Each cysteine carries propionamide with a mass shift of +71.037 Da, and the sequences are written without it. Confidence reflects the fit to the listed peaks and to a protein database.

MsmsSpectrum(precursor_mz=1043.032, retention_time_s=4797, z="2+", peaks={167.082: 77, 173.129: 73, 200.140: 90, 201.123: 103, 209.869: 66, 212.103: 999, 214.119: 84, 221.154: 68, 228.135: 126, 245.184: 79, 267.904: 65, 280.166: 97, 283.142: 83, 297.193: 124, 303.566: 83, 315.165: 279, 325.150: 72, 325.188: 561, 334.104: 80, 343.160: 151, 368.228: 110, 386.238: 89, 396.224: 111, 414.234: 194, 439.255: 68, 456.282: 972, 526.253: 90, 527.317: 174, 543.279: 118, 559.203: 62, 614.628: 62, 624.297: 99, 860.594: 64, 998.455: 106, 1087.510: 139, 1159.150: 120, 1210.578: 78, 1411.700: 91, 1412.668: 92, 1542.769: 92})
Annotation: 245.18 is y(2), 456.28 is y(4), 527.32 is y(5), 1542.77 is y(15), 201.12 is b(2), 315.17 is b(3), 414.23 is b(4), 543.28 is b(5), 439.26 is y(4)-NH3, 396.22 is b(4)-H2O, 526.25 is b(5)-NH3, 173.13 is a(2), 386.24 is a(4), 283.14 is internal APN, 325.15 is internal NVE-H2O, 325.19 is internal PNI, 343.16 is internal NVE
Candidate peptides:
- SLNVEPDGTGLTCSLAPNIL (90%)
Modified residues: only the fixed ones | Molecular formula: C89H149N23O32S | Calculated monoisotopic mass: 2084.0460 Da | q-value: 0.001 | From protein: Peroxiredoxin-5, mitochondrial (PRDX5, Q9BGI1) | Protein positions: 197-216 | Taxon: Bos taurus | Measured neutral mass: 2084.049 Da | Order not shown by the fragments: S1-L2, P6-L15, P17-N18

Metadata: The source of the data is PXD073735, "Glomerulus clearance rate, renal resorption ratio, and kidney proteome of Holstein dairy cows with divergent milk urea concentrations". Material from Bos taurus was analysed. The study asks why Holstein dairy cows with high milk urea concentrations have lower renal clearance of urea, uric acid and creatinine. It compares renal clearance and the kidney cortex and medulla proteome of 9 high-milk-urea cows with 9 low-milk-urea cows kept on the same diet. Experimental condition: strain: German Holstein; material: kidney cortex and medulla; medium: total mixed ration, 15% crude protein. The digest was prepared with trypsin. MS instrument: Q Exactive HF.